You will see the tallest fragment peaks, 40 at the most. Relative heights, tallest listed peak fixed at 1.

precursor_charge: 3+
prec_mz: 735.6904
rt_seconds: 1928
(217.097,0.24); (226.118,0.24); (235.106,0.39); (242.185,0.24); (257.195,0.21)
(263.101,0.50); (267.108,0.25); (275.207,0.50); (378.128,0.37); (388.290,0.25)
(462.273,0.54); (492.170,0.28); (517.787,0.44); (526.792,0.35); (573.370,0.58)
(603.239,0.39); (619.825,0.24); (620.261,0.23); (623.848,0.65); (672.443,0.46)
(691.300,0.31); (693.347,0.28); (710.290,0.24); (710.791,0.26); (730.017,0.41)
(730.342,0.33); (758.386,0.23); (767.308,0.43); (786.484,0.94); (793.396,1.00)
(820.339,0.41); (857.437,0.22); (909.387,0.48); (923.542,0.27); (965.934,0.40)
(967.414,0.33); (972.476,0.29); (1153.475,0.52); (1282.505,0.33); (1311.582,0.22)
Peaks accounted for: y2 at 275.207, y3 at 388.290, y5 at 573.370, y6 at 672.443, y7 at 786.484, y8 at 923.542, y8^2+ at 462.273, y9^2+ at 526.792, y11^2+ at 619.825, y14^2+ at 793.396, y15^2+ at 857.437, b2 at 263.101, b3 at 378.128, b4 at 492.170, b5 at 620.261, b6 at 691.300, b7 at 820.339, b8 at 967.414, b10 at 1153.475, b11 at 1282.505, b12^2+ at 710.290, b13^2+ at 767.308, b16^2+ at 909.387, b17^2+ at 965.934, y2-H2O at 257.195, y9-H2O^2+ at 517.787, b5-NH3 at 603.239, a2 at 235.106, parent-NH3^3+ at 730.017, int. LK at 242.185, int. EH at 267.108, b12^2+ isotope at 710.791
Candidate: FDDNKAEFADEHNVANLKK
ID confidence: very strong, 99%
Calculated monoisotopic mass: 2204.0498 Da | Mass error: -0.2 ppm | Explained intensity: 84% | Measured neutral mass: 2204.049 Da

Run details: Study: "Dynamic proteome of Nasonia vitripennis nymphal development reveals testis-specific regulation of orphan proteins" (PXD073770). The specimen is from Nasonia vitripennis. Protease for the digest: trypsin. Data were collected on Q Exactive HF.